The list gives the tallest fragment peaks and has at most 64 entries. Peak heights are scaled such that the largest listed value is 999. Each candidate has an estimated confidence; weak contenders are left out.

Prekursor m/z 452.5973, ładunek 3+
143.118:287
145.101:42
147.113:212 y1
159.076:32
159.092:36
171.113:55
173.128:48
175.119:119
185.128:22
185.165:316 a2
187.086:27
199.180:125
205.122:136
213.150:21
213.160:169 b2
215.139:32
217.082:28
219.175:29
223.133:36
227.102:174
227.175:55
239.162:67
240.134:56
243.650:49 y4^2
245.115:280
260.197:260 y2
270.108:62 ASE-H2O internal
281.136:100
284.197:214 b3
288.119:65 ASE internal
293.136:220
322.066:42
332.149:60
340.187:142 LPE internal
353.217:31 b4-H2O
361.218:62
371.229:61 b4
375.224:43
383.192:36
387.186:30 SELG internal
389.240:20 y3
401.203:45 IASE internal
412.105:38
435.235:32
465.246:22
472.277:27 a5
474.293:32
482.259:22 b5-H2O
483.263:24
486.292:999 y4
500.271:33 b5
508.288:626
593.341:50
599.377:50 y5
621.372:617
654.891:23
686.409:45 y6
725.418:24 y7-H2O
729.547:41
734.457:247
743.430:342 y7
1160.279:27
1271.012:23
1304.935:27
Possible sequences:
  VIASELGSLPELK - near certain, 99%
Mods: none
Molecular formula: C61H106N14O20
Monoisotopic mass: 1354.7708 Da
Mass error: -0.5 ppm
Share of listed intensity explained: 44%
Cleavages seen: 11 of 12
Organism: Mus musculus
Measured neutral mass: 1354.770 Da
Order not fixed by the main ion series: V1-I2

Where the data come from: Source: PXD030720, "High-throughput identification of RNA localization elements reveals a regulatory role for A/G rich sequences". The sample was prepared from Mus musculus. Sample details: material: RNA pull-down eluate from differentiated neuronal cell lysate; extract: desthiobiotinylated RNA affinity purification. Digestion was done with trypsin. The instrument in this experiment was Q Exactive HF. The software merged each recognised isotope cluster into one peak at charge 1.